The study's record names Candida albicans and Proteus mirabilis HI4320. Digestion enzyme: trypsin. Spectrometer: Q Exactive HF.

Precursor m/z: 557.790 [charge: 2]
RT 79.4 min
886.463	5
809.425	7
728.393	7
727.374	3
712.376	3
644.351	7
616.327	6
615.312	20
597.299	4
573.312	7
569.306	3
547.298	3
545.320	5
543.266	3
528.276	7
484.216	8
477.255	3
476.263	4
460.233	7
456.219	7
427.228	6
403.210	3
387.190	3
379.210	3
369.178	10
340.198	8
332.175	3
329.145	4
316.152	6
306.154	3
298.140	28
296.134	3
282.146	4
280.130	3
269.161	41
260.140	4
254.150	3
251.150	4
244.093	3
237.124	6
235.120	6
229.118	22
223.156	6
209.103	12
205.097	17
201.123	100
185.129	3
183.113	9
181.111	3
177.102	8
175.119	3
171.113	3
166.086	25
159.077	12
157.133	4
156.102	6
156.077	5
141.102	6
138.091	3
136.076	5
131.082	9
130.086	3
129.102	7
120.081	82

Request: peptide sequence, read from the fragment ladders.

Precursor neutral mass is 1113.565 Da (m/z 557.790, charge state 2+).

y series, C-terminal residue first, counted from water plus a proton (19.018):
y2 269.161: +250.143 = a mass that would fit H + L/I
y3 340.198: +71.037 = A
y4 427.228: +87.030 = S
y5 528.276: +101.048 = T
y6 615.312: +87.036 = S
y7 728.393: +113.081 = L/I
y9 886.463: +158.070 = a mass that would fit A + S, or G + T
Whole peptide (MH+) minus the last y ion: 228.11 = a mass that would fit D + L/I, or E + V, or M + P

b series, N-terminal end first, starting from the mass of a proton (1.007):
b2 229.118: +228.111 = a mass that would fit D + L/I, or E + V, or M + P
b3 316.152: +87.034 = S
b4 387.190: +71.038 = A

From these steps alone: [228.111 Da]SALSTSA[250.143 Da]. Each L may be isoleucine.

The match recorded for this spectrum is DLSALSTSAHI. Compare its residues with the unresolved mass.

228.111: DL, 228.111 by calculation
250.143: HI, 250.143 by calculation
Peptide mass: 1113.567 Da (calculated).

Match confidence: firm, 99%
Matched peaks: [(131.082, "int(SA-28)"), (157.133, "int(AL-28)"), (159.077, "int(SA)"), (185.129, "int(AL)"), (201.123, "a2"), (209.103, "int(AH)"), (229.118, "b2"), (251.150, "y2-18"), (269.161, "y2"), (296.134, "int(SAH)"), (298.140, "b3-18"), (316.152, "b3"), (340.198, "y3"), (369.178, "b4-18"), (387.190, "b4"), (427.228, "y4"), (528.276, "y5"), (597.299, "y6-18"), (615.312, "y6"), (728.393, "y7"), (886.463, "y9")]